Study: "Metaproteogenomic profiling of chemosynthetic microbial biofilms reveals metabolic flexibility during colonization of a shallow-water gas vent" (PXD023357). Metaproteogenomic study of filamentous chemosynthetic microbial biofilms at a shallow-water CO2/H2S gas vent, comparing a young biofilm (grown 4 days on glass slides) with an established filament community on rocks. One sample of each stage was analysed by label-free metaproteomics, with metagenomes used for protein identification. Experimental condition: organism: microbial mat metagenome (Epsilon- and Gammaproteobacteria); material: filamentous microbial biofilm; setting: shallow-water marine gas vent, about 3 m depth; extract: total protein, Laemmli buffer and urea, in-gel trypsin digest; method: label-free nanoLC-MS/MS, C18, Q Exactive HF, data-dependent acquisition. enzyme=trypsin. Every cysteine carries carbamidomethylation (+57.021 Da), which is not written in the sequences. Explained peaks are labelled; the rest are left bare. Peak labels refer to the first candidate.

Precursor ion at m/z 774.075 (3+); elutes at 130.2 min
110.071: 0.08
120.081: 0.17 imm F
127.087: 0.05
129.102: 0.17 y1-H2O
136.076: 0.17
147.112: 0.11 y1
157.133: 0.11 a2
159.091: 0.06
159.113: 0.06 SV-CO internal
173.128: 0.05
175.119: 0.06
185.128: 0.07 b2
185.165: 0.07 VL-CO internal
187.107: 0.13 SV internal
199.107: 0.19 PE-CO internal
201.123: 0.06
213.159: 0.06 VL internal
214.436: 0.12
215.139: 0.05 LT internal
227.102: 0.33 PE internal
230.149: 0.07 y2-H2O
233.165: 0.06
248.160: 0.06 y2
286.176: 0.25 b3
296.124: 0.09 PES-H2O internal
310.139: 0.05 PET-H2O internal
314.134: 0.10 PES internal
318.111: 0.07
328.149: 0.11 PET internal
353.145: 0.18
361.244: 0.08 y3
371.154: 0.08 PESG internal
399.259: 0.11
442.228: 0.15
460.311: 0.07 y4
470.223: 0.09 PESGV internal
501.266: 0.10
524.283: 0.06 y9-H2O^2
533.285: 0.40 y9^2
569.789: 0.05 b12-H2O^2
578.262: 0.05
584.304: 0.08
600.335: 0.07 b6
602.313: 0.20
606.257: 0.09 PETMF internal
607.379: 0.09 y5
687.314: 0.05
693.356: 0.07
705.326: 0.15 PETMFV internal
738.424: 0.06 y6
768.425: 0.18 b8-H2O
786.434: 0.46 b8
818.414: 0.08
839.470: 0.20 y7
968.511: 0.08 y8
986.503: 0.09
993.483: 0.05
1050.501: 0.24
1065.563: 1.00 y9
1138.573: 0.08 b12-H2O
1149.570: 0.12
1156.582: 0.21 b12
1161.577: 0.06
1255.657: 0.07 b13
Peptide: ALTKGESVPESGVPETMFVLTK (0.50); AITKGESVPESGVPETMFVLTK (0.50)
These differ only by I and L, which have the same mass.
Measured neutral mass: 2319.203 Da